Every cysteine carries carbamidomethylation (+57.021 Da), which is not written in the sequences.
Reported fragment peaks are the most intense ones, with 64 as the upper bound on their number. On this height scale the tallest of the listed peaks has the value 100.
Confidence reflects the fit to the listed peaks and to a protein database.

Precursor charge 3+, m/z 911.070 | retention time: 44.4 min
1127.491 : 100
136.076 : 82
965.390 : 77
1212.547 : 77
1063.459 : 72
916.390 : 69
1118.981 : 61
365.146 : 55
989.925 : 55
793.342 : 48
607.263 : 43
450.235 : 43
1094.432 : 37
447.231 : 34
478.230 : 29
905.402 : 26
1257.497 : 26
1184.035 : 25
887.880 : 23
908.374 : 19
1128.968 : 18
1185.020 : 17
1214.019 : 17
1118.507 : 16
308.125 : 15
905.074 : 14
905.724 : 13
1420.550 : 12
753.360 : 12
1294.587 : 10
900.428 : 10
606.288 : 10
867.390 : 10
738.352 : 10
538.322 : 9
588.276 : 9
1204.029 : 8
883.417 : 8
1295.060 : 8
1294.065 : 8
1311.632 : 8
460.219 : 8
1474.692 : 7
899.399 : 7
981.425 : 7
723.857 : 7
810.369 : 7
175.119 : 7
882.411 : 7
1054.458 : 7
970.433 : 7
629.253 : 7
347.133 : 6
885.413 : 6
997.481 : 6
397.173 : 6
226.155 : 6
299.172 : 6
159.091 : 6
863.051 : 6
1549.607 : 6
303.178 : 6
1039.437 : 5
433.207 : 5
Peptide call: SGYGIQFFGPKEYYEGDWCGSQR
How sure: 0.99
Elemental formula: C124H167N31O38S
Monoisotopic mass: 2730.1809 Da
Intensity explained: 86%
Observed mass: 2730.188 Da
Order not shown by the fragments: S1-G2, P10-K11, G20-S21
Ions assigned: 1127.491 [y18++], 136.076 [immonium Y], 965.390 [y8], 1212.547 [y20++], 1063.459 [y17++], 916.390 [y15++], 1118.981 [y18-NH3++], 365.146 [b4], 989.925 [y16++], 793.342 [y6], 607.263 [y5], 450.235 [a5], 1094.432 [y9], 447.231 [y4], 478.230 [b5], 905.402 [p-NH3+++], 1257.497 [y10], 1184.035 [y19++], 887.880 [y14++], 908.374 [y7], 308.125 [b3], 1420.550 [y11], 753.360 [b7], 900.428 [b8], 606.288 [b6], 588.276 [b6-H2O], 1204.029 [y20-NH3++], 1294.065 [y21++], 1311.632 [b12], 460.219 [b5-H2O], 1474.692 [b13], 810.369 [PKEYYE internal], 175.119 [y1], 882.411 [b8-H2O], 1054.458 [b18-NH3++], 629.253 [y10++], 347.133 [b4-H2O], 397.173 [y6++], 226.155 [PK internal], 299.172 [GIQ internal], 159.091 [immonium W], 863.051 [y21+++], 1549.607 [y12], 303.178 [y2]

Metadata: Recorded for this sample: run type: standard. The spectra were recorded with HCD fragmentation. The peptides are synthetic standards.